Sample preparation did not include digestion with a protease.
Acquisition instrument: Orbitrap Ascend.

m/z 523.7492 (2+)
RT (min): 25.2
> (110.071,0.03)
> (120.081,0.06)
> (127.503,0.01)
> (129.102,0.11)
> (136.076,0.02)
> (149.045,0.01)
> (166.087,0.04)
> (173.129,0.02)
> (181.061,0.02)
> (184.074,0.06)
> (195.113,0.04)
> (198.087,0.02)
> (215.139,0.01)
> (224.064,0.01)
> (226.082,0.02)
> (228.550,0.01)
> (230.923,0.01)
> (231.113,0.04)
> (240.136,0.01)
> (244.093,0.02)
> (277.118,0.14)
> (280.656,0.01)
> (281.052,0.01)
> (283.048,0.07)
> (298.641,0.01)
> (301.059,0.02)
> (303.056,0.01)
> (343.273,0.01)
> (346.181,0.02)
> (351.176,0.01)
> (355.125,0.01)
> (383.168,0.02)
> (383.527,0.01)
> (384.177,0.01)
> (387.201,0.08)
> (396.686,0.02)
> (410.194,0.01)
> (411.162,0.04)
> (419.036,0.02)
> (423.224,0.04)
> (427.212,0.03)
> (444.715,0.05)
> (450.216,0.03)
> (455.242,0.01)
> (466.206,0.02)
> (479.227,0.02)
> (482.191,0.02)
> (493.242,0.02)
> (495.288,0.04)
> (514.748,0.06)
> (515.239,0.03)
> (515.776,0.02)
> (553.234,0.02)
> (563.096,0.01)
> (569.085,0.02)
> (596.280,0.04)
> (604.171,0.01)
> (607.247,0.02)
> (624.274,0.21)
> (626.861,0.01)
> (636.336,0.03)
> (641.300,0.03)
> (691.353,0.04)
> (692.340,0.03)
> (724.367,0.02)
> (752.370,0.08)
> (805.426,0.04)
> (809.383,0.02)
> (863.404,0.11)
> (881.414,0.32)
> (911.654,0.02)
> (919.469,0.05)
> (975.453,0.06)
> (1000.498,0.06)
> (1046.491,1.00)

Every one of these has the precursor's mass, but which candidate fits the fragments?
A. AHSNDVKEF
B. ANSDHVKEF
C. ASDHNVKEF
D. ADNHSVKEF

C, that is, ASDHNVKEF.

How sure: 0.99
Ions assigned: 1046.491 (precursor), 881.414 (b(8)), 624.274 (b(6)), 277.118 (y(2)-H2O), 863.404 (b(8)-H2O), 387.201 (y(6)++), 752.370 (b(7)), 514.748 (precursor-H2O++), 120.081 (immonium F), 975.453 (y(8)), 444.715 (y(7)++), 166.087 (y(1)), 596.280 (a(6)), 423.224 (y(3)), 411.162 (b(4)), 636.336 (y(5)), 110.071 (immonium H), 515.239 (precursor-NH3++), 383.168 (a(4)), 607.247 (b(6)-NH3), 466.206 (internal DHNV), 479.227 (y(8)-H2O++), 351.176 (internal HNV)